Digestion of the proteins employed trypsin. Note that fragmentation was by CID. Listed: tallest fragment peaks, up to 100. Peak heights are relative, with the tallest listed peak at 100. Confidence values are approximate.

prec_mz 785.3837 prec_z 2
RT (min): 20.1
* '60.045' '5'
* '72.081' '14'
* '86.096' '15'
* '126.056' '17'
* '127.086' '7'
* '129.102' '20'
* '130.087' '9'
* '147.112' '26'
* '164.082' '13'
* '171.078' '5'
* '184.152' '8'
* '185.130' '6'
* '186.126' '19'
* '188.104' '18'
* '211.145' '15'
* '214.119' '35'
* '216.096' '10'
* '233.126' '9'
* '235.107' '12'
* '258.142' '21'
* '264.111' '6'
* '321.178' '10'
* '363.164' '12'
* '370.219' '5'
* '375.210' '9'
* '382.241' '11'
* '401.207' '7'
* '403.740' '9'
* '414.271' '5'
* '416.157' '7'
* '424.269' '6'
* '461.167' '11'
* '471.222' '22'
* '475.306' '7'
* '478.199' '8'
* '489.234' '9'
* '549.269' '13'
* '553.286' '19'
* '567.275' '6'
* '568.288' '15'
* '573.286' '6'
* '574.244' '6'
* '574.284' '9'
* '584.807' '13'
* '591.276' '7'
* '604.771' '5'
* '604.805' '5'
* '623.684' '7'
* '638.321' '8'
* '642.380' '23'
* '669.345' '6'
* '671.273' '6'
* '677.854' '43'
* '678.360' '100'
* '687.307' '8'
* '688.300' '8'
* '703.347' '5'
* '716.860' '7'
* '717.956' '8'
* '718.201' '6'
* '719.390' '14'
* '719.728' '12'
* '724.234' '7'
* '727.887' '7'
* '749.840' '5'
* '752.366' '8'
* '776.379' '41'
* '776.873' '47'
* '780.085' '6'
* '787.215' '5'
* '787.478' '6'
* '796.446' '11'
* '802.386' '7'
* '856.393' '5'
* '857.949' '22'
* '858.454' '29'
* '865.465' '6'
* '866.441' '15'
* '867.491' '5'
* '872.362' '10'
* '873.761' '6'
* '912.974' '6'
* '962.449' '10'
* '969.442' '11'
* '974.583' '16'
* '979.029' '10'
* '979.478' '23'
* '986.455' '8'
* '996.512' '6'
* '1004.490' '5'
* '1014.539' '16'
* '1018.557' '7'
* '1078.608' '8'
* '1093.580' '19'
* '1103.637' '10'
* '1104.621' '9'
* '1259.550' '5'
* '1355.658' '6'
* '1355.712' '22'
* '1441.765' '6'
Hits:
1) QSFDLNLNAQYEK, 0.99
Modifications: none; Molecular formula: C69H104N18O24; Theoretical neutral mass: 1568.7471 Da; Bond coverage: 8 of 12; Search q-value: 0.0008; Precursor neutral mass: 1568.753 Da; Order not shown by the fragments: Q1-S2, N6-L7, Q10-E12
Explained peaks:
60.045 → immonium S
86.096 → immonium L/I
129.102 → y1-H2O+
130.087 → y1-NH3+
147.112 → y1+
188.104 → a2+
216.096 → b2+
258.142 → y2-H2O+
363.164 → b3+
461.167 → b4-NH3+
478.199 → b4+
549.269 → y4-H2O+
567.275 → y4+
574.244 → b5-NH3+
591.276 → b5+
638.321 → y5+
687.307 → b6-H2O+
688.300 → b6-NH3+
752.366 → y6+
776.379 → parent-H2O++
776.873 → parent-NH3++
962.449 → y8-NH3+
979.478 → y8+
986.455 → b9-NH3+